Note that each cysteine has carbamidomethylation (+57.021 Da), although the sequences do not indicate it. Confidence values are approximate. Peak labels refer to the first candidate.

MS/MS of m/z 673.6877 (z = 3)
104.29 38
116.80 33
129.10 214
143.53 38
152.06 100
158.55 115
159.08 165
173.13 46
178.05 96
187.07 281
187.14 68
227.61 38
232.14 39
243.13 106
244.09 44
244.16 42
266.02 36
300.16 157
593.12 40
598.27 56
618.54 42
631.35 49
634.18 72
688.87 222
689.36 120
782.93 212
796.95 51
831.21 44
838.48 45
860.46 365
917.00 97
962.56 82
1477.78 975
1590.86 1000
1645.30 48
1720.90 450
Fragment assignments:
232.14 y(2) +GR
631.35 y(10)++
688.87 y(11)++ +D
1477.78 y(12) +T
1590.86 y(13) +I
860.46 y(14)++ +E
917.00 y(15)++ +L
187.07 b(2) +GE
300.16 b(3) +L
159.08 a(2)
243.13 internal EL
Shortlist:
1) GELEITDINRIYLEQGR - 0.90
Modifications: none; Elemental formula: C87H143N25O30; Mass error: -1.0 ppm; Intensity explained: 61%; Organism: Escherichia coli

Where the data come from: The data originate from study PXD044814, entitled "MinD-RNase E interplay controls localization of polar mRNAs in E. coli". Sample organism: Escherichia coli. Experimental condition: strain: chi1488 (minicell-producing); material: minicells (cell poles); extract: anti-GFP pull-down of MS2-GFP-bound RNA, on-bead tryptic digest. The enzyme used for digestion was trypsin. For these measurements the instrument was Q Exactive Plus. Fragment m/z values are singly charged equivalents where a charge could be assigned, and as recorded otherwise.